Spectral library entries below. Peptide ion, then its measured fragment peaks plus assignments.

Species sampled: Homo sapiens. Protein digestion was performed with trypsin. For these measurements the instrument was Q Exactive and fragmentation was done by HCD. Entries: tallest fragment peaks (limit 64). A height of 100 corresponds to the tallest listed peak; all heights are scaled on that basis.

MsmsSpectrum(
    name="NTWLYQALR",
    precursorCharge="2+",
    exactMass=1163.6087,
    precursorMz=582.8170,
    ions=[(101.071, 12, "immonium Q"), (102.056, 15), (104.053, 7), (110.072, 45), (120.081, 63), (126.055, 5), (129.066, 14), (129.103, 37), (130.065, 23), (130.087, 14), (132.081, 9), (136.076, 45, "immonium Y"), (143.082, 22), (147.113, 20), (157.134, 10, "internal AL-CO"), (158.093, 9, "y1-NH3"), (159.092, 100, "immonium W"), (170.060, 8), (171.077, 23), (175.119, 43, "y1"), (185.129, 6, "internal AL"), (185.165, 54), (187.087, 7), (187.144, 9), (188.103, 31, "a2"), (198.088, 10, "b2-H2O"), (201.124, 7), (204.135, 7), (213.160, 13), (215.139, 6), (216.098, 28, "b2"), (218.151, 6), (225.102, 6), (244.092, 10), (244.166, 10), (249.161, 6), (255.149, 6), (257.140, 13), (260.140, 9, "internal TW-CO"), (272.176, 13), (285.135, 16), (288.135, 7, "internal TW"), (288.204, 6, "y2"), (292.130, 9, "internal YQ"), (342.215, 5, "y3-NH3"), (359.241, 13, "y3"), (363.166, 7, "internal YQA"), (365.219, 10), (384.168, 11, "b3-H2O"), (402.177, 8, "b3"), (470.274, 5, "y4-NH3"), (476.251, 7, "internal LYQA"), (487.300, 19, "y4"), (595.308, 12), (627.395, 13), (650.363, 80, "y5"), (708.399, 8), (729.317, 8), (740.478, 10), (763.447, 77, "y6"), (869.522, 5), (949.526, 51, "y7"), (951.482, 13), (1060.560, 7)]
)
Match probability: 0.90